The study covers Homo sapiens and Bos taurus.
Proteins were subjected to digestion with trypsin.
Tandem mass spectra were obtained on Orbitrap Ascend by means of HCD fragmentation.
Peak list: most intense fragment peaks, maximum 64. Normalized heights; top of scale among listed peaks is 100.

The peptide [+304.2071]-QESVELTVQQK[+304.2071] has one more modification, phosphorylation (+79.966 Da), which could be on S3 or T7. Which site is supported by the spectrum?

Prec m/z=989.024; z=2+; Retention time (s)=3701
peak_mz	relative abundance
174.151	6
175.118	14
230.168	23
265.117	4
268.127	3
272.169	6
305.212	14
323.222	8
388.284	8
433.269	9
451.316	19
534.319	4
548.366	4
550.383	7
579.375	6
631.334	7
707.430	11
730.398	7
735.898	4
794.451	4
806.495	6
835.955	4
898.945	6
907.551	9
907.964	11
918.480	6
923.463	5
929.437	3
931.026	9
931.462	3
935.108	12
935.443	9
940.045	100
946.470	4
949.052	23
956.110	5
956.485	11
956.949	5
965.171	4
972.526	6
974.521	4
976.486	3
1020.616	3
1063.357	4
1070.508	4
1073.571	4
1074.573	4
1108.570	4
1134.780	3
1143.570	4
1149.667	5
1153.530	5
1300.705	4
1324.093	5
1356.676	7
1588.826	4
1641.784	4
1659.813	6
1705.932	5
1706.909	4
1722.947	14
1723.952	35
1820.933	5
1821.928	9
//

The site is S3: [+304.2071]-QES[+79.9663]VELTVQQK[+304.2071]. Judged by y_5 at 907.551, b_6 at 1070.508 and y_7 at 1149.667, the fit is to S3 and not to T7.

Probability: 0.99
Marked peaks: parent-H3PO4^2 (940.05) | y_1 (451.32) | whole tag (305.21) | y_3 (707.43) | y_5 (907.55) | b_1 (433.27) | b_4-H3PO4 (730.40) | b_3-H3PO4 (631.33) | b_6-H3PO4 (972.53) | y_4 (806.50) | y_2 (579.38) | b_7-H2O (1153.53) | y_7 (1149.67) | b_9-H3PO4 (1300.71) | b_7-H3PO4 isotope (1074.57) | a_2 (534.32) | b_6 (1070.51) | b_7-H3PO4 (1073.57) | y_6 (1020.62)